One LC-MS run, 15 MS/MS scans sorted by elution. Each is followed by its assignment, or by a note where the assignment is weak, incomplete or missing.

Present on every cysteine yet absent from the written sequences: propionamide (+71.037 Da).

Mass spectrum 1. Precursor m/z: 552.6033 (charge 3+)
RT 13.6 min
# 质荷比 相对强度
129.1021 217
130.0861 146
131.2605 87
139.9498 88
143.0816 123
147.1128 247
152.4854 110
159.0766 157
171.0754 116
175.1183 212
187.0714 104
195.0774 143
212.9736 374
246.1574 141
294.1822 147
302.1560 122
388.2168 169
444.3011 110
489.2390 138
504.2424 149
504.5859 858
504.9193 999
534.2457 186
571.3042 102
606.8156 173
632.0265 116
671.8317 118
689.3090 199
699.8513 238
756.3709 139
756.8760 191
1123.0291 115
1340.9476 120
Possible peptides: unknown

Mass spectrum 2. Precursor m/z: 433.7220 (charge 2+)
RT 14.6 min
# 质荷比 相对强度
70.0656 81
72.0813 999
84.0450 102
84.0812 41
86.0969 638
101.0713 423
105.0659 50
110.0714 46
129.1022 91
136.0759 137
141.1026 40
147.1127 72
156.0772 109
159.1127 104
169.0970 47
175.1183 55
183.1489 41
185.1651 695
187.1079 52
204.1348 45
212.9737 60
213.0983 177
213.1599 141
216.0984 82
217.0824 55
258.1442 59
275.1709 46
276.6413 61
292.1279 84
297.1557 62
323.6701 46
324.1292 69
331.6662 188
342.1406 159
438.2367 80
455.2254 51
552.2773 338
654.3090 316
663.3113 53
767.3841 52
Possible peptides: not identified

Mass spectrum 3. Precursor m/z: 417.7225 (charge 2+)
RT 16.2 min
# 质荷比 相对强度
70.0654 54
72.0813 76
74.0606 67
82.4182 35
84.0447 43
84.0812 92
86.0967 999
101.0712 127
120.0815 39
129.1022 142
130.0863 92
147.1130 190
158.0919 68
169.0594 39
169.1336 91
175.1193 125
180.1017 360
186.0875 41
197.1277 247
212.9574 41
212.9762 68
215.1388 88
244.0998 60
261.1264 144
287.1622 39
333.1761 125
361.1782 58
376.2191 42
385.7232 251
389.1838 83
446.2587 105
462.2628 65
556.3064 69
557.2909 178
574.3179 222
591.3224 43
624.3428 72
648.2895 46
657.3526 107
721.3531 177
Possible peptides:
1. LM[+15.9949]QLGEK	90%
Mass error: -1.5 ppm; Intensity explained: 69%; Source protein: Calmodulin-like protein 4 (CALML4, Q3T0E8)
Assignments:
- 147.1130: y1 +K
- 333.1761: y3 +GE
- 446.2587: y4 +L
- 574.3179: y5 +Q
- 721.3531: y6 +M[+15.9949]
- 361.1782: y6 2+
- 261.1264: b2 +LM[+15.9949]
- 389.1838: b3 +Q
- 129.1022: y1-H2O
- 130.0863: y1-NH3
- 556.3064: y5-H2O
- 557.2909: y5-NH3
- 657.3526: y6-CH4SO
- 197.1277: b2-CH4SO
- 385.7232: p-CH4SO 2+
- 84.0447: immonium E-H2O
- 84.0812: immonium K-NH3
- 86.0967: immonium L/I
- 101.0712: immonium Q

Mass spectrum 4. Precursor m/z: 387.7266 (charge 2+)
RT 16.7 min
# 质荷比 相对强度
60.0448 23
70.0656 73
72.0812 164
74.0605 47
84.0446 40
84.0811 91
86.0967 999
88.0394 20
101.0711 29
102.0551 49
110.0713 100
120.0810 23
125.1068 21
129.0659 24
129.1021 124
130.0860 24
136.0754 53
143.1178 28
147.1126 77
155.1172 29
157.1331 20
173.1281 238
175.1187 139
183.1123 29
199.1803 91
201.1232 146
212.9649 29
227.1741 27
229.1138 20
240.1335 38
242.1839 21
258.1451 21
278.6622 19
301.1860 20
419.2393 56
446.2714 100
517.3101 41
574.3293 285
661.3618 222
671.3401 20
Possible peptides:
1. TVQLTGR	25%
Assignments:
- 175.1187: y1 +R
- 446.2714: y4 +LTG
- 574.3293: y5 +Q
- 201.1232: b2 +TV
- 278.6622: y5-H2O 2+
- 183.1123: b2-H2O
- 74.0605: a1
- 173.1281: a2
- 301.1860: a3
- 72.0812: immonium V
- 84.0446: immonium Q-NH3
- 86.0967: immonium L/I
- 101.0711: immonium Q

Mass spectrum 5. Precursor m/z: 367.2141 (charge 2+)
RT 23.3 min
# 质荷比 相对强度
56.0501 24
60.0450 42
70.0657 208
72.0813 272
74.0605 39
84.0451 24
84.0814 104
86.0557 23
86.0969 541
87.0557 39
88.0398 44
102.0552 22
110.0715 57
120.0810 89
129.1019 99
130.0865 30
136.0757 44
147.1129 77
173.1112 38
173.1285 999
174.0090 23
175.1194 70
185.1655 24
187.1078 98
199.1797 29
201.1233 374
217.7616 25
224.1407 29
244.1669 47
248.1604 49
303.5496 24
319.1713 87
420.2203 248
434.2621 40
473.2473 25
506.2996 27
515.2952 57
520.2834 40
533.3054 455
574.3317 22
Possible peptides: not identified

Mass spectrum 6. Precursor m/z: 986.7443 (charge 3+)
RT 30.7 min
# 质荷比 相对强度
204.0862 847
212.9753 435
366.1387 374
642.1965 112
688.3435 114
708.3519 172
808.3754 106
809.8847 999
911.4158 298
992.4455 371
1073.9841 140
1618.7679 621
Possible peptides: not identified

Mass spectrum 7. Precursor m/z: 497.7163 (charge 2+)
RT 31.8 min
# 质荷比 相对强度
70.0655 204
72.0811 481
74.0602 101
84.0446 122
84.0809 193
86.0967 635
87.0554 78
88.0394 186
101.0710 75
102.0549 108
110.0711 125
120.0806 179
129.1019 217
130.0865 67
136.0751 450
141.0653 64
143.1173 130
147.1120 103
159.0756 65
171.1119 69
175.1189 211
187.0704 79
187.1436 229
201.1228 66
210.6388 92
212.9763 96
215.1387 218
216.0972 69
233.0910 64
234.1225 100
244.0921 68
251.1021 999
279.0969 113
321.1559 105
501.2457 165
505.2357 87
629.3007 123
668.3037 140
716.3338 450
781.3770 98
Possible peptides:
1. DYSQYYR	75%
Assignments:
- 175.1189: y1 +R
- 501.2457: y3 +YY
- 629.3007: y4 +Q
- 716.3338: y5 +S
- 279.0969: b2 +DY
- 321.1559: y2-NH3
- 88.0394: a1
- 251.1021: a2
- 84.0446: immonium Q-NH3
- 101.0710: immonium Q
- 136.0751: immonium Y

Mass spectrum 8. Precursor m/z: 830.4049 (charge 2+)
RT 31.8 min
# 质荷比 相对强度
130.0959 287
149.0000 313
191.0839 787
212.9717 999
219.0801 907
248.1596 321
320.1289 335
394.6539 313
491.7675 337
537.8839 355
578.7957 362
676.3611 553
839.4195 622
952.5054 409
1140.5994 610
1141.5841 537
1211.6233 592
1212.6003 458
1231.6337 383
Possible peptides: unidentified

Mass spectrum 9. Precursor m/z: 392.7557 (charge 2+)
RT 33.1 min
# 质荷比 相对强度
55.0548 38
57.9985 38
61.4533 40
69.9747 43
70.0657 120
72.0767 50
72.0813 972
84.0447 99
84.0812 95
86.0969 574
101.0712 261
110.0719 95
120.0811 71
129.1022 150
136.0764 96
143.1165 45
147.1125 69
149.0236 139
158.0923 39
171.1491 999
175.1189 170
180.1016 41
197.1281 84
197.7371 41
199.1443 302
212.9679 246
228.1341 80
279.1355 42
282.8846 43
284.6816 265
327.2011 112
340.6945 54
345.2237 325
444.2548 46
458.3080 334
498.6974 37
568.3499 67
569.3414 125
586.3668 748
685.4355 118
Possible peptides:
1. VVQIGIR	80%
Assignments:
- 175.1189: y1 +R
- 345.2237: y3 +GI
- 458.3080: y4 +I
- 586.3668: y5 +Q
- 685.4355: y6 +V
- 199.1443: b2 +VV
- 327.2011: b3 +Q
- 158.0923: y1-NH3
- 569.3414: y5-NH3
- 171.1491: a2
- 228.1341: internal-VQ
- 72.0813: immonium V
- 84.0447: immonium Q-NH3
- 86.0969: immonium L/I
- 101.0712: immonium Q

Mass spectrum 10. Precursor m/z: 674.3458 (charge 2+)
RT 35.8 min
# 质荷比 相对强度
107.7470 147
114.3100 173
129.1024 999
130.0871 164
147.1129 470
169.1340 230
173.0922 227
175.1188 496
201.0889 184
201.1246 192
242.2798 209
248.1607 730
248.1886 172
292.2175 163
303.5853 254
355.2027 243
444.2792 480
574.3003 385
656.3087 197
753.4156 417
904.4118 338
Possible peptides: none found

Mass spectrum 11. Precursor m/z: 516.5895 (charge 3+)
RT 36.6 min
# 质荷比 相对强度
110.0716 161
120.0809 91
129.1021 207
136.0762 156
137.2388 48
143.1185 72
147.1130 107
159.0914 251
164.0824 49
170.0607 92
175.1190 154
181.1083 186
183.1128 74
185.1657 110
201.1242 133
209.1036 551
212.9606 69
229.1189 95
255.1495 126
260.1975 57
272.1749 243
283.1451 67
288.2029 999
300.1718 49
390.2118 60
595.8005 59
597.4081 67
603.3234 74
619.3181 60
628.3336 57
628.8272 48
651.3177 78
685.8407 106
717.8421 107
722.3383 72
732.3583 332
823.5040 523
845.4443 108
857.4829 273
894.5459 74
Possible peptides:
1. LDEWM[+15.9949]PTKENLR	70%
Assignments:
- 175.1190: y1 +R
- 288.2029: y2 +L
- 857.4829: y7
- 595.8005: y9 2+ +WM[+15.9949]
- 717.8421: y11 2+ +DE
- 229.1189: b2 +LD
- 651.3177: y10-H2O 2+
- 685.8407: y11-CH4SO 2+
- 201.1242: a2
- 159.0914: immonium W

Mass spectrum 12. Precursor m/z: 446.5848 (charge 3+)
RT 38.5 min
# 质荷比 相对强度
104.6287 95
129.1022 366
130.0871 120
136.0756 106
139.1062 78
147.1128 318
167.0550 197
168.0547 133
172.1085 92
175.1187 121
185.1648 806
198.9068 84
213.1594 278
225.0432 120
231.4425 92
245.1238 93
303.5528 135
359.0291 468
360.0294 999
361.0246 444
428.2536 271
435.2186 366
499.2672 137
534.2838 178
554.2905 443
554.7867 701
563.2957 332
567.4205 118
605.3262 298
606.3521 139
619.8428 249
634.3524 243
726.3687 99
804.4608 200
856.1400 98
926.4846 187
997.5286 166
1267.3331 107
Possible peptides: no reliable match

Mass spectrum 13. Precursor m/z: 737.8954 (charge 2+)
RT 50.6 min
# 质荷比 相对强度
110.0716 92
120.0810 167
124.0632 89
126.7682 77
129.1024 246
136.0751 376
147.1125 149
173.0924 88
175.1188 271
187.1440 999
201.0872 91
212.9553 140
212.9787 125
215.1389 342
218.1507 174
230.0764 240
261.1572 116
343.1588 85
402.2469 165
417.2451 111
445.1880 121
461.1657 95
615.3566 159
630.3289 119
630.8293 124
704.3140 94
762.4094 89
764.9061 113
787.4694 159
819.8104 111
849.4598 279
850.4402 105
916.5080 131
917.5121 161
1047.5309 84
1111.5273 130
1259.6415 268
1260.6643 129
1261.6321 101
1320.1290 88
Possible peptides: none found

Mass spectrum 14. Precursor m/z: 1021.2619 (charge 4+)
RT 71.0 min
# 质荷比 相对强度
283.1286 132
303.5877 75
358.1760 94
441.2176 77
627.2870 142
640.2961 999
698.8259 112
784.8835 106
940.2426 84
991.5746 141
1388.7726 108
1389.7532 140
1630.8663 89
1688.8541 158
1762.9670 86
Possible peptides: unknown

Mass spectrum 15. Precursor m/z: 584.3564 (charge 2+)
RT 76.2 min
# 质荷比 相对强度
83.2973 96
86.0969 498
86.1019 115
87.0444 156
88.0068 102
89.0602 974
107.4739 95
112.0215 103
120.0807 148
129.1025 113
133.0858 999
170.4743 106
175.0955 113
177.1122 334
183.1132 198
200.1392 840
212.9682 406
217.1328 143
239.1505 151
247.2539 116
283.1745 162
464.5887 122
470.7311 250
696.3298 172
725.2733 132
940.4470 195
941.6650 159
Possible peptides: no confident match

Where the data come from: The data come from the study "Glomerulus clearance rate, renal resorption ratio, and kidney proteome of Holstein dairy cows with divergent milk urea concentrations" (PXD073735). Species sampled: Bos taurus. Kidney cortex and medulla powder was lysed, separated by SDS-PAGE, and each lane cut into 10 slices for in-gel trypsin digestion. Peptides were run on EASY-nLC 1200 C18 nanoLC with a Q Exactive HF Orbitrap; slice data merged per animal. Sample details: strain: German Holstein; material: kidney cortex and medulla; medium: total mixed ration, 15% crude protein. Cleaved with trypsin. Data acquired on Q Exactive HF.